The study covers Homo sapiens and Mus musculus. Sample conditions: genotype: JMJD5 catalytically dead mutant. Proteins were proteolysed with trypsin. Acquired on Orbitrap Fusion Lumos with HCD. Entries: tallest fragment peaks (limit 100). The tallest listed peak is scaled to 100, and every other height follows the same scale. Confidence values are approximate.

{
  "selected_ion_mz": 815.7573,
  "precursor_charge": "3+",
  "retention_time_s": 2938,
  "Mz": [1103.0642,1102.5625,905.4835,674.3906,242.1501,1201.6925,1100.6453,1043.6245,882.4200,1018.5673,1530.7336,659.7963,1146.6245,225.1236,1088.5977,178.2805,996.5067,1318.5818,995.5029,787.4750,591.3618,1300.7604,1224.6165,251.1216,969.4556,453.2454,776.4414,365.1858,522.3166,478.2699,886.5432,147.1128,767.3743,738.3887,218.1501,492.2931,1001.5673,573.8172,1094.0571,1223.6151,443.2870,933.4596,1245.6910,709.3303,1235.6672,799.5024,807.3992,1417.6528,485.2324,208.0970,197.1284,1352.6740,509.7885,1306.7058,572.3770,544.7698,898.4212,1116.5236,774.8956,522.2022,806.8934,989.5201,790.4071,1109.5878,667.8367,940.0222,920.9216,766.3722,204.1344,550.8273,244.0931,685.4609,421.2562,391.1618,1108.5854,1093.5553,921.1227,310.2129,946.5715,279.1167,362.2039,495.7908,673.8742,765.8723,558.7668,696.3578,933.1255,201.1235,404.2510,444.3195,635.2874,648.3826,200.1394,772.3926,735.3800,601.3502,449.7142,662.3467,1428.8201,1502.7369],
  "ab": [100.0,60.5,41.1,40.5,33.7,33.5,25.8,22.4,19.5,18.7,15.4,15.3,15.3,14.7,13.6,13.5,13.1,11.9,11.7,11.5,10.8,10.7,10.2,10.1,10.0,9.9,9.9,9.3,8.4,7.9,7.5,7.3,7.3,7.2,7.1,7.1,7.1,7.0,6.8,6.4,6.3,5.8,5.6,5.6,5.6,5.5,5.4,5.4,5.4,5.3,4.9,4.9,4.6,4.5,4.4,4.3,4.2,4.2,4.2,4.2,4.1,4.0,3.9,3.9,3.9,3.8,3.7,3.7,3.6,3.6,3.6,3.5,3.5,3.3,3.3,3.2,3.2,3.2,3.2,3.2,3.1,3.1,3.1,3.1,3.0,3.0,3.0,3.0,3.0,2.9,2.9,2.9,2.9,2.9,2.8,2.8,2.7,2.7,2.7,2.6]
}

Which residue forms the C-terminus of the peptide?
K, that is, lysine.

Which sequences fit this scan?
LQPENRQIC[Carbamidomethyl]AFSDVLPVLSMK
ID confidence: 99%

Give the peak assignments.
147.11  y(1)
365.19  y(3)
478.27  y(4)
674.39  y(6)
787.48  y(7)
886.54  y(8)
1001.57  y(9)
1088.60  y(10)
1235.67  y(11)
1306.71  y(12)
790.41  y(14)^2
989.52  y(17)^2
1102.56  y(19)^2
735.38  y(19)^3
242.15  b(2)
738.39  b(6)
1093.56  y(19)-18^2
1094.06  y(19)-17^2
225.12  b(2)-17
310.21  internal VLP
1103.06  y(19)^2 13C
Probable second peptide in the scan: AIVHAVGQELQVTGPFNLQLIAK (3+), giving y(2) 218.15, b(4) 421.26, y(4) 444.32, b(5) 492.29, y(5) 572.38, b(6) 591.36, b(7) 648.38, y(6) 685.46, b(8) 776.44, y(7) 799.50, b(9) 905.48, y(8) 946.57, b(10) 1018.57, y(9) 1043.62, y(10) 1100.65, b(11) 1146.62, y(11) 1201.69, b(12) 1245.69, y(12) 1300.76, y(13) 1428.82